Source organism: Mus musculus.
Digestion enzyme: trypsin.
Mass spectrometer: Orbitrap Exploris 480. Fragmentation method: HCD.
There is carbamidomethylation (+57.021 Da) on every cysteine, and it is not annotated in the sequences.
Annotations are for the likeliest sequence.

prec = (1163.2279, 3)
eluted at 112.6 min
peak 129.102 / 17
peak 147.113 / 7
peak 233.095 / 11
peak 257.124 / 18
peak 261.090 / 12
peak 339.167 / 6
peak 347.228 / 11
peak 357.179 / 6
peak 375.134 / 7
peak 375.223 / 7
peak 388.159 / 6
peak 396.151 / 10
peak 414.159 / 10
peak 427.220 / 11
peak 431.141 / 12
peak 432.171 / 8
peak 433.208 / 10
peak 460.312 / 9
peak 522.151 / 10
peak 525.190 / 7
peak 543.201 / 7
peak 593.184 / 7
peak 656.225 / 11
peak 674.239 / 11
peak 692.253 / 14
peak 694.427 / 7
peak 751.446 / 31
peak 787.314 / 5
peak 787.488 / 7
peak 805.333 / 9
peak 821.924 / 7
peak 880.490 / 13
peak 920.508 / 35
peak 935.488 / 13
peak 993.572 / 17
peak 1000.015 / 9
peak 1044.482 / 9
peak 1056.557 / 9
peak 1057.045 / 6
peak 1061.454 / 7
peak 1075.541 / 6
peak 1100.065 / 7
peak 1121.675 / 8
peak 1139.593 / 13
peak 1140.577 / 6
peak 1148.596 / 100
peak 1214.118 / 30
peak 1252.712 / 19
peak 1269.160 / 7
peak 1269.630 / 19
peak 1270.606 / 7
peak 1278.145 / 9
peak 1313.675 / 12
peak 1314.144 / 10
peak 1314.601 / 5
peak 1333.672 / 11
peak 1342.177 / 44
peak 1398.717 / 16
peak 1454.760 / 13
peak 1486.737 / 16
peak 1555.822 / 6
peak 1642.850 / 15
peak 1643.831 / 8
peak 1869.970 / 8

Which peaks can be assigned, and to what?
147.113 is y1 +K; 347.228 is y3 +SL; 460.312 is y4 +L; 694.427 is y6 +PH; 751.446 is y7 +G; 880.490 is y8 +E; 993.572 is y9 +L; 1121.675 is y10 +K; 1252.712 is y11 +M; 1454.760 is y13 +SD; 1555.822 is y14 +T; 1642.850 is y15 +S; 821.924 is y15++; 1869.970 is y18 +GGL; 935.488 is y18++; 1000.015 is y19++ +E; 1056.557 is y20++ +L; 1100.065 is y21++ +S; 1148.596 is y22++ +P; 1214.118 is y23++ +M; 1278.145 is y24++ +Q; 1313.675 is y25++ +A; 1342.177 is y26++ +G; 1398.717 is y27++ +I; 261.090 is b2 +ME; 375.134 is b4 +GG; 692.253 is b7 +STE; 805.333 is b8 +I; 1061.454 is b11 +GAQ; 129.102 is y1-H2O; 1139.593 is y22-H2O++; 1269.630 is y24-NH3++; 1333.672 is y26-NH3++; 674.239 is b7-H2O; 233.095 is a2; 257.124 is int GAQ; 357.179 is int LEGG; 427.220 is int PSLE

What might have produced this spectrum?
{"MEGGSTEIGAQMPSLEGGLSTSDMKLEGPHLSLK": "high"}

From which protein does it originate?
AHNAK nucleoprotein (Ahnak, E9Q616), residues 5028 to 5061.

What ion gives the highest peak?
The signal at m/z 1148.596 corresponds to y22++, namely the last 22 residues (PSLEGGLSTSDMKLEGPHLSLK), charge 2+.